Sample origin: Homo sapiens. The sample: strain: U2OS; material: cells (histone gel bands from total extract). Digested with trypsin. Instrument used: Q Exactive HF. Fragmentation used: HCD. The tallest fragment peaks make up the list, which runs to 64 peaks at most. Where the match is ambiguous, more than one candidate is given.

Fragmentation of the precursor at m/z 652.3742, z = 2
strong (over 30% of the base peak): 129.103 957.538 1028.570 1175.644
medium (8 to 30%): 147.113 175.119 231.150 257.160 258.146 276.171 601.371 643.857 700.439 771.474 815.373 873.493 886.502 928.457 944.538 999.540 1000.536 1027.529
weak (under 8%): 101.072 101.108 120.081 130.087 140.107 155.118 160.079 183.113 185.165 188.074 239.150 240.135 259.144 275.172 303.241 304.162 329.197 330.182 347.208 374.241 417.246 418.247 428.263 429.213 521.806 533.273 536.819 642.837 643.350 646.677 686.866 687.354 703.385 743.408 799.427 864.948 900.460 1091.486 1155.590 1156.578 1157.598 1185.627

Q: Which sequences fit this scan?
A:
1. KFAADAVK[Propionyl]LER: fairly high, 90%

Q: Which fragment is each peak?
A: {"1028.570": "y9", "1175.644": "y10", "957.538": "y8", "886.502": "y7", "771.474": "y6", "175.119": "y1", "276.171": "b2", "643.857": "precursor-NH3^2+", "601.371": "y4", "700.439": "y5", "120.081": "imm. F", "259.144": "b2-NH3", "101.108": "a1", "347.208": "b3", "418.247": "b4", "703.385": "b7", "417.246": "y3", "329.197": "b3-H2O", "304.162": "y2", "533.273": "b5", "330.182": "b3-NH3"}

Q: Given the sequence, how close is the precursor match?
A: Since the calculated m/z is 652.3721, the error works out to +3.3 ppm.